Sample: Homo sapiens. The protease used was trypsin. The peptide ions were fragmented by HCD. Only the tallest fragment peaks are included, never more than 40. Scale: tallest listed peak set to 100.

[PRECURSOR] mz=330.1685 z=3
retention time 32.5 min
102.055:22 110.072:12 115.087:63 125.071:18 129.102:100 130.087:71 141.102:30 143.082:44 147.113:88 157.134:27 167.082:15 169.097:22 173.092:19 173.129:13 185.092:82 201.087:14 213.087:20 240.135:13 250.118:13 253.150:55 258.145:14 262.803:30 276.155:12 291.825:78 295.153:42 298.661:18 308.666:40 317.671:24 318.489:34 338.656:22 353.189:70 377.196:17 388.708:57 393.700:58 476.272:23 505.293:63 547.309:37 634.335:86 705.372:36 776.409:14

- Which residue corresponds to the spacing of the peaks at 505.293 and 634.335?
  A difference of 129.042 is observed; it matches glutamate (E), residue mass 129.043.

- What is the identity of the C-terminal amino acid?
  K, lysine.

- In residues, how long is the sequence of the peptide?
  The peptide is 9 residues long.

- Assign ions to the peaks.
  147.113 y1; 505.293 y4; 253.150 y4(2+); 634.335 y5; 317.671 y5(2+); 705.372 y6; 353.189 y6(2+); 776.409 y7; 388.708 y7(2+); 291.825 y8(3+); 213.087 b2; 129.102 y1-H2O; 130.087 y1-NH3; 308.666 y5-H2O(2+); 185.092 a2; 115.087 int(AA-CO); 141.102 int(PA-CO); 143.082 int(AA); 169.097 int(PA); 173.092 int(AE-CO); 201.087 int(AE); 240.135 int(PAA); 102.055 E immonium

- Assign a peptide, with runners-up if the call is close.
  DPAAEARMK (0.99)